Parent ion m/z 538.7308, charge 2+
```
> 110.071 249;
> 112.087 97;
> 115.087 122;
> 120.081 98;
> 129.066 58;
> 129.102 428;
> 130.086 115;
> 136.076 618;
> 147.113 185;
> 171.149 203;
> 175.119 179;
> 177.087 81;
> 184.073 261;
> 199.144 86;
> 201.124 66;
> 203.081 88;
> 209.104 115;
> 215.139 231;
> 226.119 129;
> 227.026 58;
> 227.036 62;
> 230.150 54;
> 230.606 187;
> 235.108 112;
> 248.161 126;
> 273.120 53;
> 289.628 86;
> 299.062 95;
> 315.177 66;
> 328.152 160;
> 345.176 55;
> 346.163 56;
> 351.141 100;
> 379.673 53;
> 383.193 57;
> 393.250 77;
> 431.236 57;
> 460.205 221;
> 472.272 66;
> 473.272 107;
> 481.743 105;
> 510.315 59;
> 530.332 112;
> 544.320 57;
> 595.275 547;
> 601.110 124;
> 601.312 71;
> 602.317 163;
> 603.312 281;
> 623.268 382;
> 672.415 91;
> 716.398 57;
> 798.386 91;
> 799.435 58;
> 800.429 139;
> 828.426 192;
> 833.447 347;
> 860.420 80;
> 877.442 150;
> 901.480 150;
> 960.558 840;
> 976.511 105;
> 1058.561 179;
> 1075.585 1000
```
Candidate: HAHNYYNSA
Match probability: 0.99
Chemical formula: C47H61N15O15 | Theoretical neutral mass: 1075.4472 Da | Error: -0.1 ppm | Cleavages seen: 5 of 8 | Protein: Calponin-1 (CNN1, P51911) | Position in protein: 289-297 | Species: Homo sapiens | Order taken from the database: H1-A2, Y6-N7, S8-A9
Peak identities: 110.071 = imm(H) | 136.076 = imm(Y) | 177.087 = y2 | 209.104 = b2 | 230.606 = b4 2+ | 273.120 = y3-H2O | 328.152 = b3-H2O | 346.163 = b3 | 460.205 = b4 | 595.275 = a5 | 623.268 = b5

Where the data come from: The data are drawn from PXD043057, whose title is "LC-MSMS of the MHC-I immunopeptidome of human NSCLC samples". This sample is of Homo sapiens origin. Sample conditions: material: lung tumor tissue; clinical group: non-small cell lung carcinoma; extract: MHC class I immunoprecipitation (W6/32), eluted peptides. Digestion: none; peptides measured without protease treatment. The instrument used was orbitrap.